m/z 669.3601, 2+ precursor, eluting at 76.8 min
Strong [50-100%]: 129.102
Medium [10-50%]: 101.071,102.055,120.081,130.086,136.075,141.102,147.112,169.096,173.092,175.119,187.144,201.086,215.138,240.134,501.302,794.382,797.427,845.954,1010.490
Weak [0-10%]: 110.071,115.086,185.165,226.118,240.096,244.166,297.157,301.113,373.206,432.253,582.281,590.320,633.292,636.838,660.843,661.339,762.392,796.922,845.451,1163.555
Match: TLIYQM(ox)APAVSK (0.90)
Modified residues: oxidation on M6 | Molecular formula: C60H100N14O18S | Bonds covered: 4 of 11
Peak labels:
- 101.071: imm. Q
- 129.102: y1-H2O
- 130.086: y1-NH3
- 136.075: imm. Y
- 147.112: y1
- 187.144: a2
- 215.138: b2
- 240.134: internal-APA
- 501.302: y5
- 660.843: precursor-NH3(2+)
- 661.339: precursor-NH3(2+)+i
- 1010.490: y9

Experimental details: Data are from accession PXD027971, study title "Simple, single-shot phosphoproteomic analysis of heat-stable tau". The study covers Macaca mulatta and Rattus norvegicus. Sample details: material: dorsolateral prefrontal cortex; time: 15.5 years of age; age group: young; extract: heat-stable fraction, total lysate (unenriched). Digestion enzyme: trypsin. Spectra from Q Exactive.